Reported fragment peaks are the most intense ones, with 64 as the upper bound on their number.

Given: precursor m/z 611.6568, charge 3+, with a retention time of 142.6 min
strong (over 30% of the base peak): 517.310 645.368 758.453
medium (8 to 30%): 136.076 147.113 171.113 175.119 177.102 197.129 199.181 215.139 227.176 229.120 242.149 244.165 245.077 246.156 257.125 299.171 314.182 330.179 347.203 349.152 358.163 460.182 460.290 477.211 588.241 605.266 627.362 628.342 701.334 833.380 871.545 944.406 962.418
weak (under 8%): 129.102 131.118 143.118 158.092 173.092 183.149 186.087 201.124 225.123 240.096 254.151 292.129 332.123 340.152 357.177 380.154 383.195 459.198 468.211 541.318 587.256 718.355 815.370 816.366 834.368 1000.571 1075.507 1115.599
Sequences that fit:
* QGYQQLDEIIQGLTAR	99%
Precursor mass error: +3.1 ppm; Share of listed intensity explained: 88%; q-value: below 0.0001; Measured neutral mass: 1831.949 Da
Annotated peaks:
* 517.310 = y_5
* 645.368 = y_6
* 758.453 = y_7
* 175.119 = y_1
* 628.342 = y_6-NH3
* 588.241 = b_5-NH3
* 245.077 = int. DE
* 962.418 = b_8
* 347.203 = y_3
* 136.076 = Y immonium
* 314.182 = y_6-H2O 2+
* 199.181 = int. II-CO
* 349.152 = b_3
* 460.182 = b_4-NH3
* 242.149 = int. QL
* 605.266 = b_5
* 477.211 = b_4
* 460.290 = y_4
* 944.406 = b_8-H2O
* 246.156 = y_2
* 701.334 = b_6-NH3
* 627.362 = y_6-H2O
* 833.380 = b_7
* 330.179 = y_3-NH3
* 871.545 = y_8
* 299.171 = int. IQG
* 197.129 = int. LT-H2O
* 227.176 = int. II
* 229.120 = int. LD
* 171.113 = int. GL
* 358.163 = int. LDE
* 215.139 = int. LT
* 257.125 = int. QQ
* 158.092 = a_2
* 186.087 = b_2
* 587.256 = b_5-H2O
* 815.370 = b_7-H2O
* 459.198 = b_4-H2O
* 718.355 = b_6
* 357.177 = int. QLD
* 1000.571 = y_9
* 201.124 = int. LD-CO
* 173.092 = int. TA
* 1075.507 = b_9
* 340.152 = int. LDE-H2O
* 1115.599 = y_10
* 332.123 = b_3-NH3
* 143.118 = int. GL-CO
* 292.129 = int. YQ

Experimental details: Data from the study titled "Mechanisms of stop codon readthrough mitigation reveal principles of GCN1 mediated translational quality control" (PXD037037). The study's record names Caenorhabditis elegans and Homo sapiens. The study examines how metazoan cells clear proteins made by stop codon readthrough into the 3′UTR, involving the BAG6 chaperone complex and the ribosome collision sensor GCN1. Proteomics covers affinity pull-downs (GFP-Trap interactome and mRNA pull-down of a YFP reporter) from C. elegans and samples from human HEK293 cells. Digestion: trypsin. MS2 spectra: HCD, acquired on Q Exactive HF.